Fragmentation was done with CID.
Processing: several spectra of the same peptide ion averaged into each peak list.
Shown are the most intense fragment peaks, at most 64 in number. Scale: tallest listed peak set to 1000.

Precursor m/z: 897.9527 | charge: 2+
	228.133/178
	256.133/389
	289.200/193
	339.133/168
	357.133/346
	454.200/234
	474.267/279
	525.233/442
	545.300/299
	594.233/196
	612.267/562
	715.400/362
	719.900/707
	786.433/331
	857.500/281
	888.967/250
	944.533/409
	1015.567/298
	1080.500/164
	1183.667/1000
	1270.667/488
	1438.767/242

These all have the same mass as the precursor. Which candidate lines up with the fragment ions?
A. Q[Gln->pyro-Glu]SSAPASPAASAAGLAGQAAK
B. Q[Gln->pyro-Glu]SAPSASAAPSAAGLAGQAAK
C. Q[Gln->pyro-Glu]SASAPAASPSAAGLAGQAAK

A; Q[Gln->pyro-Glu]SSAPASPAASAAGLAGQAAK. Matched b and y ions per candidate: 16 for A, 12 for B and 12 for C.

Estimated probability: 99%
Fragment assignments:
m/z 1183.67: y_14
m/z 719.90: y_17²⁺
m/z 612.27: b_7
m/z 1270.67: y_15
m/z 525.23: b_6
m/z 944.53: y_11
m/z 256.13: int SAP
m/z 715.40: y_8
m/z 357.13: b_4
m/z 786.43: y_9
m/z 545.30: y_6
m/z 1015.57: y_12
m/z 857.50: y_10
m/z 474.27: y_5
m/z 888.97: precursor-H2O²⁺
m/z 1438.77: y_17
m/z 454.20: b_5
m/z 594.23: b_7-H2O
m/z 339.13: b_4-H2O
m/z 1080.50: b_13